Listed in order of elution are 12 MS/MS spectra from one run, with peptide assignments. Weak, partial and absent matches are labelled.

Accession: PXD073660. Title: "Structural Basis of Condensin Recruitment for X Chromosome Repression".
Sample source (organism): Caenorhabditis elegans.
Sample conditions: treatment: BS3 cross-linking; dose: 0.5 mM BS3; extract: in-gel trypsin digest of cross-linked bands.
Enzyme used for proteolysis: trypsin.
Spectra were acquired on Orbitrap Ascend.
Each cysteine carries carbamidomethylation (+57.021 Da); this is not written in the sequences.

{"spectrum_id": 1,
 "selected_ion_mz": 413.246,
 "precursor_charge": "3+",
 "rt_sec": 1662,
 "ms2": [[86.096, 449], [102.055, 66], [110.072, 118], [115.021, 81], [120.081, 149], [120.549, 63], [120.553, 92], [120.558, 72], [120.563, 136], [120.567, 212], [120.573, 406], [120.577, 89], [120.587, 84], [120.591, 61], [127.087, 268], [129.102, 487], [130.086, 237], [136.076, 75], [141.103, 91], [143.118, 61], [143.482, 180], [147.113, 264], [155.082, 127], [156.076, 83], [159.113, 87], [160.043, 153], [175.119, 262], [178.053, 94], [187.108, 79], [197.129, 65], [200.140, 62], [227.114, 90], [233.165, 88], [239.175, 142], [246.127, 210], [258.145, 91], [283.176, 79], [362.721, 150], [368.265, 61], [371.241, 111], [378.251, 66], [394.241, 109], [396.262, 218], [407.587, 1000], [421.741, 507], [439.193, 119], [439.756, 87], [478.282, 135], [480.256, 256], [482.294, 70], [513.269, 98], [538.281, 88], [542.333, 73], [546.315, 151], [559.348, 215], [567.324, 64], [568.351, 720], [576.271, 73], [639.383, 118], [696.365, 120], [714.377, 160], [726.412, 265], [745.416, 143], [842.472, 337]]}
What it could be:
* GPKLPALREEK [85%]
* none of these [15%]
Cleavages seen: 6 of 10
Assignments: 86.10 -> L/I immonium, 102.06 -> E immonium, 127.09 -> a2, 129.10 -> y1-18, 130.09 -> y1-17, 147.11 -> y1, 155.08 -> b2, 258.15 -> y2-18, 283.18 -> b3, 368.27 -> a4, 378.25 -> b4-18, 394.24 -> y10^3, 396.26 -> b4, 421.74 -> y7^2, 478.28 -> y8^2, 542.33 -> y9^2, 546.32 -> b10^2, 567.32 -> int. PALRE, 696.37 -> int. PALREE, 745.42 -> y6, 842.47 -> y7

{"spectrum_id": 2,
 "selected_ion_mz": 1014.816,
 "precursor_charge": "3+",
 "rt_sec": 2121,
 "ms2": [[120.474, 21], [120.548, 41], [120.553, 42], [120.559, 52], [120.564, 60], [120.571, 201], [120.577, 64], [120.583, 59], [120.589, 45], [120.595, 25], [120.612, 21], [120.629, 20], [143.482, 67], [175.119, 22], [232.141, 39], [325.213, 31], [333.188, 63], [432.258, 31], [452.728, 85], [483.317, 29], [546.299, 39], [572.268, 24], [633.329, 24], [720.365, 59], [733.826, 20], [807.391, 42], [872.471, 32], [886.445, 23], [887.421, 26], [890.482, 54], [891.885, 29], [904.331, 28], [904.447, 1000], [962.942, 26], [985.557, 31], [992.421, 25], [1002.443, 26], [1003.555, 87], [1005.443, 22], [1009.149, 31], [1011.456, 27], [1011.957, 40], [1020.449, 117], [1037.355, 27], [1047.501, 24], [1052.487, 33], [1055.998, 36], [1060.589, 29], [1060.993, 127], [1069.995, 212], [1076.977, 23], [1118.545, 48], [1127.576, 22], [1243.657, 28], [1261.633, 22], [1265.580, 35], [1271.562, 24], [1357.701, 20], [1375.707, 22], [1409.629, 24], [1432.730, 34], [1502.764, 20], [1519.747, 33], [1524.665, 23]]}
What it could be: not identified

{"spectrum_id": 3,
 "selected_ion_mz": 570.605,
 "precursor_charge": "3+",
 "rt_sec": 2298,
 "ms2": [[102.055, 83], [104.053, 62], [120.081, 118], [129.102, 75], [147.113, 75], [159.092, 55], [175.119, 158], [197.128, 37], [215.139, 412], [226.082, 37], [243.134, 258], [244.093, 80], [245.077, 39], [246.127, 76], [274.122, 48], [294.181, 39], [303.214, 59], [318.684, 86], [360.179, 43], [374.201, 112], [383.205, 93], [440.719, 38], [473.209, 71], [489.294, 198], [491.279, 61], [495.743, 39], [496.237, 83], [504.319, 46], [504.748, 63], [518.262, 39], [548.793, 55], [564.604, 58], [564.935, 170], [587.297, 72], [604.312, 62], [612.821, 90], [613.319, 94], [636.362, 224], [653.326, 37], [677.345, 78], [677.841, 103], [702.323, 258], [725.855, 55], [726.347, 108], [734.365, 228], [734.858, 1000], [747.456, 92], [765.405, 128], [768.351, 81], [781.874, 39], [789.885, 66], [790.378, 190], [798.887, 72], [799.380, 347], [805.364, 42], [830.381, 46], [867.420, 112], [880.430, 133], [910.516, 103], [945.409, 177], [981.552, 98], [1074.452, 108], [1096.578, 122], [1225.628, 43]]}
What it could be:
* MGRIEDQDEFWKR [99%]
Cleavages seen: 9 of 12
Assignments: 102.06 -> E immonium, 104.05 -> M immonium, 120.08 -> F immonium, 159.09 -> W immonium, 175.12 -> y1, 303.21 -> y2, 318.68 -> y4^2, 374.20 -> y5-18^2, 383.21 -> y5^2, 440.72 -> y6^2, 473.21 -> b8^2, 489.29 -> y3, 495.74 -> y7-18^2, 496.24 -> y7-17^2, 504.75 -> y7^2, 564.60 -> parent-18^3, 564.94 -> parent-17^3, 587.30 -> b5, 636.36 -> y4, 702.32 -> b6, 765.41 -> y5, 768.35 -> b12^2, 789.89 -> y12^2, 830.38 -> b7, 880.43 -> y6, 945.41 -> b8, 1074.45 -> b9
Probably co-isolated: LENEQDAYSRPLFK, 3+, precursor 570.62. Ions: 147.11 -> y1, 243.13 -> b2, 294.18 -> y2, 504.32 -> y4, 747.46 -> y6, 910.52 -> y7, 981.55 -> y8, 1096.58 -> y9

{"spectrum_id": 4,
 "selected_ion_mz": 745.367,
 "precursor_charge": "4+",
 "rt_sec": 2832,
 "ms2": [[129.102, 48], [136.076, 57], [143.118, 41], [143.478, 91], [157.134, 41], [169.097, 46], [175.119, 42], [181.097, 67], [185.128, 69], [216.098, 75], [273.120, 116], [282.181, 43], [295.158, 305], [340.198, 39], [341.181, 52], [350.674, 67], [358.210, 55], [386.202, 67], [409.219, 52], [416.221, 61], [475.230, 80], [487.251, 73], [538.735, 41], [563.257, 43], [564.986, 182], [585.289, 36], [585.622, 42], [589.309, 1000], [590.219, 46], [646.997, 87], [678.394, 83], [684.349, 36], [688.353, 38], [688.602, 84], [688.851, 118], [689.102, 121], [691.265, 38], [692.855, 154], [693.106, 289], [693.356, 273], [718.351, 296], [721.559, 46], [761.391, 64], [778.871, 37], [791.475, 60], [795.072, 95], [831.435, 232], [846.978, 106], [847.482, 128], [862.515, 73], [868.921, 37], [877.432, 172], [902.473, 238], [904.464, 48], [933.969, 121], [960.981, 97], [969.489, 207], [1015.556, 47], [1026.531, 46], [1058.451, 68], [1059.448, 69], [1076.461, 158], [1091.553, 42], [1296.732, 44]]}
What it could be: no confident match

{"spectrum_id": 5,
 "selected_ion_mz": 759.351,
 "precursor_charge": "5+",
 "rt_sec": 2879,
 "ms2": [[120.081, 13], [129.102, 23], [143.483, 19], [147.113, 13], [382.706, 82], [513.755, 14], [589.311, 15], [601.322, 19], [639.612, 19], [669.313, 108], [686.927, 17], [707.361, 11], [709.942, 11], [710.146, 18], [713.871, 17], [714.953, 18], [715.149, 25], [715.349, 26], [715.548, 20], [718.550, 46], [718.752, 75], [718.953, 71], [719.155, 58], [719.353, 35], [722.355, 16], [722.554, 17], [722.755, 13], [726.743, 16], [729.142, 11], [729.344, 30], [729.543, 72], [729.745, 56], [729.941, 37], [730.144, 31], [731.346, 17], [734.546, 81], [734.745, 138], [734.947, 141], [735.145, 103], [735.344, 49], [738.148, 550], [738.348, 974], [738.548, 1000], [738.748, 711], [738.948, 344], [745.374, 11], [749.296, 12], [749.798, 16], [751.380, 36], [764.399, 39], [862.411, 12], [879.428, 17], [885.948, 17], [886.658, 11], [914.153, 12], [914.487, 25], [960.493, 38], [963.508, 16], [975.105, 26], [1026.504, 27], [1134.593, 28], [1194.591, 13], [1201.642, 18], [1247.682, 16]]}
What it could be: not identified

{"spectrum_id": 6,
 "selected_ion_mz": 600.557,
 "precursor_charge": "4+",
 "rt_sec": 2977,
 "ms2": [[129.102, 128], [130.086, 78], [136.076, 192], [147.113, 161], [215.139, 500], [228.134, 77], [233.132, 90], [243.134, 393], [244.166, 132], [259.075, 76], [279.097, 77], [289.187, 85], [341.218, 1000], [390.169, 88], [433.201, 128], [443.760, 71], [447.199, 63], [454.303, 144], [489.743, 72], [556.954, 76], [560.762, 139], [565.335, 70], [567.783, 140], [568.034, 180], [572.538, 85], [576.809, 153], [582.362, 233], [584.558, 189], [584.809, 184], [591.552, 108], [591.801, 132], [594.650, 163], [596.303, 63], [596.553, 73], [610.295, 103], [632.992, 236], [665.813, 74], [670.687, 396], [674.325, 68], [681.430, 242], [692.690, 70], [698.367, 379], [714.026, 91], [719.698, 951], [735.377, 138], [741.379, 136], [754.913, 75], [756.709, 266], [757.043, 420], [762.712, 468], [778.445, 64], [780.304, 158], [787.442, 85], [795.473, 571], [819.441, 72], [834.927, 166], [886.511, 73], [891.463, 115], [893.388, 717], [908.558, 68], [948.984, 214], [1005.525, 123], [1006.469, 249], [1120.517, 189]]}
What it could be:
* IEM[Oxidation]LDLCLKDHEVNIRDAAK [99%]
Cleavages seen: 13 of 19
Assignments: 129.10 -> y1-18, 130.09 -> y1-17, 147.11 -> y1, 215.14 -> a2, 228.13 -> int. NI, 243.13 -> b2, 289.19 -> y3, 390.17 -> b3, 443.76 -> y8^2, 556.95 -> y14^3, 576.81 -> y10^2, 584.56 -> parent-64^4, 584.81 -> parent-64^4 13C, 594.65 -> y15^3, 596.30 -> parent-17^4, 596.55 -> parent-17^4 13C, 632.99 -> y16^3, 670.69 -> y17^3, 698.37 -> y12^2, 719.70 -> y18^3, 754.91 -> y13^2, 762.71 -> y19^3, 787.44 -> y7, 834.93 -> y14^2, 886.51 -> y8, 891.46 -> y15^2, 948.98 -> y16^2, 1005.53 -> y17^2
Probably co-isolated: YDEKEDLLNVQIPPK, 3+, precursor 600.98. Ions: 244.17 -> y2, 279.10 -> b2, 341.22 -> y3, 454.30 -> y4, 582.36 -> y5, 681.43 -> y6, 780.30 -> b6, 795.47 -> y7, 893.39 -> b7, 908.56 -> y8, 1006.47 -> b8, 1120.52 -> b9

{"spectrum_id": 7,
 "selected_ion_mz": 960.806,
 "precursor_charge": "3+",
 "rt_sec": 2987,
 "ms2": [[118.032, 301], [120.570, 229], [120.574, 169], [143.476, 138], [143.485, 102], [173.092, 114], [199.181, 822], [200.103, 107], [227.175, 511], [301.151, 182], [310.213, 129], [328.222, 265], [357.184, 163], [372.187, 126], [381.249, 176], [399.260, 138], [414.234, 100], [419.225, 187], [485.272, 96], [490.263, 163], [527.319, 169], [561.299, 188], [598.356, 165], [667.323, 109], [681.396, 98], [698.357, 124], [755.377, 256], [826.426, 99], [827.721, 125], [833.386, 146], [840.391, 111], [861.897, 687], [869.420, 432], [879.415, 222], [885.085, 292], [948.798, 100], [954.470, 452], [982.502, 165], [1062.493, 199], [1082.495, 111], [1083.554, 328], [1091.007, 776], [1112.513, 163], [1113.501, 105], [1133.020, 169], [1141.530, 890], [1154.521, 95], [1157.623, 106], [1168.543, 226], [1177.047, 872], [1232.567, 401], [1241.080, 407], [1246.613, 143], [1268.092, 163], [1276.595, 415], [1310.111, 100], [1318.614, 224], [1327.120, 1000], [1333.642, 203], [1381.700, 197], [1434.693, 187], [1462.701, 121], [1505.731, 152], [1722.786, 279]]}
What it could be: no confident match

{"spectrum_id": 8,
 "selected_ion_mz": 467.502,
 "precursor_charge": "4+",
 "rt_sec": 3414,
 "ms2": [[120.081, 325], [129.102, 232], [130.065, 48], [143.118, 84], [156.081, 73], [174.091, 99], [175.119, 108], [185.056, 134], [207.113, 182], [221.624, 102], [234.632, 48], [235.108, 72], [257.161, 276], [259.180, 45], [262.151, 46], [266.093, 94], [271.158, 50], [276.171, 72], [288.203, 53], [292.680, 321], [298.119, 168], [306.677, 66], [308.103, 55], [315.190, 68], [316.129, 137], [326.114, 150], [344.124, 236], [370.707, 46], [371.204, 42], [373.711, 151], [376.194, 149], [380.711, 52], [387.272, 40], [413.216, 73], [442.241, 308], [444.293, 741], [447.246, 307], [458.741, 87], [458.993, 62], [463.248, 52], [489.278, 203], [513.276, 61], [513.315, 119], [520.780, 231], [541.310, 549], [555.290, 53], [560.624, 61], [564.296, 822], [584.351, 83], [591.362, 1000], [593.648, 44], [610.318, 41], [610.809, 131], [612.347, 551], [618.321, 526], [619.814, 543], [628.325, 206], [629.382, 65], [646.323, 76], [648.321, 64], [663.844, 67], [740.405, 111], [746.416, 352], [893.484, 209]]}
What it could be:
* AVRDVAQSFFKELNSR [99%]
Cleavages seen: 12 of 15
Assignments: 120.08 -> F immonium, 143.12 -> a2, 175.12 -> y1, 207.11 -> int. SF-28, 221.62 -> b4^2, 235.11 -> int. SF, 262.15 -> y2, 271.16 -> b5^2, 276.17 -> int. FK, 306.68 -> b6^2, 370.71 -> b7^2, 371.20 -> int. VRD, 373.71 -> y6^2, 376.19 -> y3, 442.24 -> b4, 447.25 -> y7^2, 463.25 -> parent-17^4, 489.28 -> y4, 513.32 -> a5, 520.78 -> y8^2, 541.31 -> b5, 555.29 -> y9-18^2, 564.30 -> y9^2, 584.35 -> a6, 612.35 -> b6, 618.32 -> y5, 619.81 -> y10-17^2, 628.33 -> y10^2, 663.84 -> y11^2, 740.41 -> b7, 746.42 -> y6, 893.48 -> y7

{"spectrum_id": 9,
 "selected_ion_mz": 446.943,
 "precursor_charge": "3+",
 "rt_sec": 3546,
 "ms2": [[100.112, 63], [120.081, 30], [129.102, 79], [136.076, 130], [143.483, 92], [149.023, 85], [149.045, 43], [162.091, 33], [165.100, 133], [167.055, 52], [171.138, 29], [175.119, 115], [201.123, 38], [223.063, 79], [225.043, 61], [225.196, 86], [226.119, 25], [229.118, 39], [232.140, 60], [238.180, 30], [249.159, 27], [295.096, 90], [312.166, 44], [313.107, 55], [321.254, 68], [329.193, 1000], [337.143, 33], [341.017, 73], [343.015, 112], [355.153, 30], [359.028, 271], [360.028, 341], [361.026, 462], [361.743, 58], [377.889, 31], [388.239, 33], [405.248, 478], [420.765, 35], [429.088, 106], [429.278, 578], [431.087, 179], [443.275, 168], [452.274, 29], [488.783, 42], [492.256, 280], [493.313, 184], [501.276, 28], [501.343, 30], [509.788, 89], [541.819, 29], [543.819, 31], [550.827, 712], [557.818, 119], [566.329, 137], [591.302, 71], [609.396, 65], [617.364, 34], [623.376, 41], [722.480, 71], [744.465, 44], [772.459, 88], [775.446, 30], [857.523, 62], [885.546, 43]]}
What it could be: no confident match

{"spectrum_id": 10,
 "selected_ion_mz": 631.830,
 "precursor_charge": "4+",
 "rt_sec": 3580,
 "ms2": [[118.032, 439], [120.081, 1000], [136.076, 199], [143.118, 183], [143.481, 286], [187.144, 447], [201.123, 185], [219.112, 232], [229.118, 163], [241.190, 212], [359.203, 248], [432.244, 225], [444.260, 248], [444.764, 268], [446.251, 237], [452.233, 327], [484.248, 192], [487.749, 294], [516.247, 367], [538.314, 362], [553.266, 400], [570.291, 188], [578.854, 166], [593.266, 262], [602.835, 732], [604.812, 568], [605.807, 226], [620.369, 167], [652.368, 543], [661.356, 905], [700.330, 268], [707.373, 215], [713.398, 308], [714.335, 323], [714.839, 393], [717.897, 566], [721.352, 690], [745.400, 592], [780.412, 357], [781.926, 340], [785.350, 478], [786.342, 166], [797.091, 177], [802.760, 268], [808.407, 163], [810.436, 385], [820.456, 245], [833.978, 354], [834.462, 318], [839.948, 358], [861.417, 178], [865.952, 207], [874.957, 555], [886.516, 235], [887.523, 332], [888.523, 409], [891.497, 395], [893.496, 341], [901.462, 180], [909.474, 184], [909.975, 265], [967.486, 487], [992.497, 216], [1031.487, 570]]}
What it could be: none found

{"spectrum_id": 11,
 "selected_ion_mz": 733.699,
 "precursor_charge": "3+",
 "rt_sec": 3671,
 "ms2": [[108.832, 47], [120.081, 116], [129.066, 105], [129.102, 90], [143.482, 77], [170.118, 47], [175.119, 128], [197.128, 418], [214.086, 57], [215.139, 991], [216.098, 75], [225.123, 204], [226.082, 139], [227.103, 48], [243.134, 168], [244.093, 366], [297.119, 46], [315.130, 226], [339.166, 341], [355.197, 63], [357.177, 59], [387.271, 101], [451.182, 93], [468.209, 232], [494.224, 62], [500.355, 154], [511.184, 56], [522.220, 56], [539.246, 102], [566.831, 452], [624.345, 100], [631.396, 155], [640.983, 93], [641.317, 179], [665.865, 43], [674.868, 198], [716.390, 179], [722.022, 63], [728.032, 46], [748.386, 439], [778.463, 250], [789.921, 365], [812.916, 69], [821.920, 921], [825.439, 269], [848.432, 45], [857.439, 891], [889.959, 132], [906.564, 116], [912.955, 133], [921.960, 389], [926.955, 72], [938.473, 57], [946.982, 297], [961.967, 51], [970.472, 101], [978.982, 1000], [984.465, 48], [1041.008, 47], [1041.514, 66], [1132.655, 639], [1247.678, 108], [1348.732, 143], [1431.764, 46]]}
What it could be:
* EINEAFM[Oxidation]TDPEKFMLLVR [99%]
Cleavages seen: 14 of 17
Assignments: 120.08 -> F immonium, 175.12 -> y1, 215.14 -> a2, 216.10 -> int. NE-28, 225.12 -> b2-18, 226.08 -> int. NE-18, 227.10 -> int. PE, 243.13 -> b2, 244.09 -> int. NE, 297.12 -> int. NEA-18, 315.13 -> int. NEA, 339.17 -> b3-18, 355.20 -> int. PEK, 357.18 -> b3, 387.27 -> y3, 468.21 -> b4-18, 500.36 -> y4, 511.18 -> int. FM[Oxidation]TD, 539.25 -> b5-18, 566.83 -> y9^2, 624.35 -> y10^2, 631.40 -> y5, 665.87 -> y11-18^2, 674.87 -> y11^2, 716.39 -> y12-64^2, 748.39 -> y12^2, 778.46 -> y6, 789.92 -> y13-64^2, 812.92 -> y13-18^2, 821.92 -> y13^2, 825.44 -> y14-64^2, 848.43 -> y14-18^2, 857.44 -> y14^2, 889.96 -> y15-64^2, 906.56 -> y7, 912.96 -> y15-18^2, 921.96 -> y15^2, 946.98 -> y16-64^2, 970.47 -> y16-17^2, 978.98 -> y16^2, 1132.66 -> y9, 1247.68 -> y10, 1348.73 -> y11, 1431.76 -> y12-64

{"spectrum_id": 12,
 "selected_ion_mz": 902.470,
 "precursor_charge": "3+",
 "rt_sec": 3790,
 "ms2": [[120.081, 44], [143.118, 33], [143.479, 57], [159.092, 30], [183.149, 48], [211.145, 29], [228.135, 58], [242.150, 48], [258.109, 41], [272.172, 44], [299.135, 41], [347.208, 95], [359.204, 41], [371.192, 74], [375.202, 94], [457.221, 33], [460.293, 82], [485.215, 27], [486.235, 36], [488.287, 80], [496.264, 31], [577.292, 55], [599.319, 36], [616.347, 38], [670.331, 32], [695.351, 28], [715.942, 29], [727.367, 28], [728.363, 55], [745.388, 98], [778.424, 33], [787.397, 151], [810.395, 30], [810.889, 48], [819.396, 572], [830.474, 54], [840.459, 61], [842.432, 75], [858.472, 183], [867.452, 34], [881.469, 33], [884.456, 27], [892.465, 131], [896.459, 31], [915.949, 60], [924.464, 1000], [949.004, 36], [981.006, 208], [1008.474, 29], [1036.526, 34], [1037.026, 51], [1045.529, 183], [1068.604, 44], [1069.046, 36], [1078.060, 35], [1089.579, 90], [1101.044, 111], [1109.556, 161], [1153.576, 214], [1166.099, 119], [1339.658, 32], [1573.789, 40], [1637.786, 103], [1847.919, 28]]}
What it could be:
* GLGFLQEIPIPSNWPVDAM[Oxidation]KHSPR [99%]
Cleavages seen: 13 of 23
Assignments: 120.08 -> F immonium, 143.12 -> a2, 159.09 -> W immonium, 183.15 -> int. IP-28, 211.15 -> int. IP, 228.14 -> b3, 242.15 -> int. LQ, 258.11 -> int. QE, 272.17 -> y2, 299.14 -> int. PSN, 347.21 -> a4, 359.20 -> y3, 371.19 -> int. LQE, 375.20 -> b4, 460.29 -> a5, 485.22 -> int. PSNW, 488.29 -> b5, 496.26 -> y4, 577.29 -> y10^2, 599.32 -> b6-17, 616.35 -> b6, 670.33 -> y11^2, 695.35 -> int. PIPSNW, 728.36 -> b7-17, 745.39 -> b7, 787.40 -> y14-64^2, 810.40 -> y14-18^2, 810.89 -> y14-17^2, 819.40 -> y14^2, 830.47 -> a8, 840.46 -> b8-18, 842.43 -> y7, 858.47 -> b8, 892.47 -> y16-64^2, 896.46 -> parent-18^3, 915.95 -> y16-17^2, 924.46 -> y16^2, 949.00 -> y17-64^2, 981.01 -> y17^2, 1036.53 -> y18-18^2, 1037.03 -> y18-18^2 13C, 1045.53 -> y18^2, 1068.60 -> b10, 1089.58 -> y10-64, 1101.04 -> y19-17^2, 1109.56 -> y19^2, 1153.58 -> y10, 1166.10 -> y20^2, 1339.66 -> y11, 1573.79 -> y14-64, 1637.79 -> y14, 1847.92 -> y16